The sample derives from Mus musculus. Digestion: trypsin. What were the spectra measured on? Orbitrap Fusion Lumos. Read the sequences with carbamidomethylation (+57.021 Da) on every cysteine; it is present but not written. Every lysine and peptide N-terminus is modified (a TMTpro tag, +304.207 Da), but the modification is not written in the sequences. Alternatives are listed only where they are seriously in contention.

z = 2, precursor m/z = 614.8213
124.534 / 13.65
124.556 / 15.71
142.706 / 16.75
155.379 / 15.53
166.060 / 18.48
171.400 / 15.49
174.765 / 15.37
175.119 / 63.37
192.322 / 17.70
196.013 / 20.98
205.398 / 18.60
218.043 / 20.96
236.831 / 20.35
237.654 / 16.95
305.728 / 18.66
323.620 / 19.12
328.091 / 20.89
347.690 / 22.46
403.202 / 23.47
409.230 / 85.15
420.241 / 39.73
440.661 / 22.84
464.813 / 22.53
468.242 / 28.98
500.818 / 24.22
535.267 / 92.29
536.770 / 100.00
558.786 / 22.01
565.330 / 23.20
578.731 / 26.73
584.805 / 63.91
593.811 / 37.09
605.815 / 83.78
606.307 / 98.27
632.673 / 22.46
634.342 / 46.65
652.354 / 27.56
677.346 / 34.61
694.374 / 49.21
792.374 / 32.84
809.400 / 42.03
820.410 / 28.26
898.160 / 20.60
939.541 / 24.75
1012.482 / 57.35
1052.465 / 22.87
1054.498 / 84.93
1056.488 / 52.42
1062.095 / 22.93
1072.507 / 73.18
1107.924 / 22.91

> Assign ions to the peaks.
175.119 -> y1 | 347.690 -> y5 2+ | 409.230 -> y3 | 420.241 -> b1 | 535.267 -> b2 | 565.330 -> y4 | 605.815 -> precursor-H2O 2+ | 606.307 -> precursor-NH3 2+ | 677.346 -> y5-NH3 | 694.374 -> y5 | 792.374 -> y6-NH3 | 809.400 -> y6 | 820.410 -> b4

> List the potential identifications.
DDERPHR
ID confidence: 95%
Other candidates: nothing close

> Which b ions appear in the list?
b1, b2 and b4.